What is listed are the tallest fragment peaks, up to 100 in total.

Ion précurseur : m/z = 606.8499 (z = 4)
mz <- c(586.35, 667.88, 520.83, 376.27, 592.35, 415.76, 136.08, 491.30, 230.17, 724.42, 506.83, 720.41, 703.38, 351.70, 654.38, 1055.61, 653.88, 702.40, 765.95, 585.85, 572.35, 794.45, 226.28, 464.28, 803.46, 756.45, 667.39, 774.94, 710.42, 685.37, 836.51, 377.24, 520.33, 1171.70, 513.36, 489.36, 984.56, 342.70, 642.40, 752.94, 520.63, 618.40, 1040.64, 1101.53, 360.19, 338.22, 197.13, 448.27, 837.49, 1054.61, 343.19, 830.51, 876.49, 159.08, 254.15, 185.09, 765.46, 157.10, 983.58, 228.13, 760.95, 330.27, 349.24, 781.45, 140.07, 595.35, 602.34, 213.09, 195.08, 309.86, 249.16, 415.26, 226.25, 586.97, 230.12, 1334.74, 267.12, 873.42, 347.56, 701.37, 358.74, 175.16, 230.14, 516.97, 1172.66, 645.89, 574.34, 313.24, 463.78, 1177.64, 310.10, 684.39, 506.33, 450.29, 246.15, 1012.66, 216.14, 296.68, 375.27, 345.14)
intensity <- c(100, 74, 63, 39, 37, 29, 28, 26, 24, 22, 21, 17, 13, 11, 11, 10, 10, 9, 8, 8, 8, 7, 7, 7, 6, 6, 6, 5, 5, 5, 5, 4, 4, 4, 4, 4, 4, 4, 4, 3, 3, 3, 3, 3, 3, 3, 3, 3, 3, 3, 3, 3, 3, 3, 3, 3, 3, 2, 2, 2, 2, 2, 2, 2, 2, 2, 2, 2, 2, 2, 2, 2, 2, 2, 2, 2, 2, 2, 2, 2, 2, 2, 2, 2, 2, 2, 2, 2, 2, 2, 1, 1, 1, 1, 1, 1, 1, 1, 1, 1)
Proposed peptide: (+229.16)-EK(+229.16)NPLMYLTGVQTDK(+229.16) (0.99)
Mods: a TMT 6/10/11-plex tag on the N-terminus, a TMT 6/10/11-plex tag on K2 and a TMT 6/10/11-plex tag on K15 | Monoisotopic mass: 2423.3703 Da | Mass error: +0.1 ppm | Matched intensity: 71% | Bond coverage: 13 of 14 | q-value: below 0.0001 | Protein: Integrin alpha-2 (ITGA2, P17301) | Location: 999-1013 | Stretches of unproven order: E1-K2
Ions assigned: 376.27 (y1) | 491.30 (y2) | 246.15 (y2++) | 592.35 (y3) | 296.68 (y3++) | 720.41 (y4) | 876.49 (y6) | 358.74 (b2++) | 830.51 (b3) | 415.76 (b3++) | 464.28 (b4++) | 1040.64 (b5) | 520.83 (b5++) | 1171.70 (b6) | 586.35 (b6++) | 1334.74 (b7) | 667.88 (b7++) | 724.42 (b8++) | 774.94 (b9++) | 803.46 (b10++) | 574.34 (y3-H2O) | 702.40 (y4-H2O) | 703.38 (y4-NH3) | 351.70 (y4-H2O++) | 765.95 (b9-H2O++) | 794.45 (b10-H2O++) | 602.34 (prec-H2O++++) | 157.10 (int. GV) | 159.08 (int. TG) | 228.13 (int. VQ) | 230.12 (int. QT) | 345.14 (int. QTD) | 136.08 (imm(Y)) | 230.17 (whole tag)

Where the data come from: The sample under study is from Homo sapiens. Recorded for this sample: strain: SaOS-2; material: osteosarcoma cells; tmt mix: MST4 overexpression and empty vector control, three replicates each. Digestion of the proteins employed trypsin. The mass spectrometer used was Orbitrap Fusion, with HCD as the fragmentation method.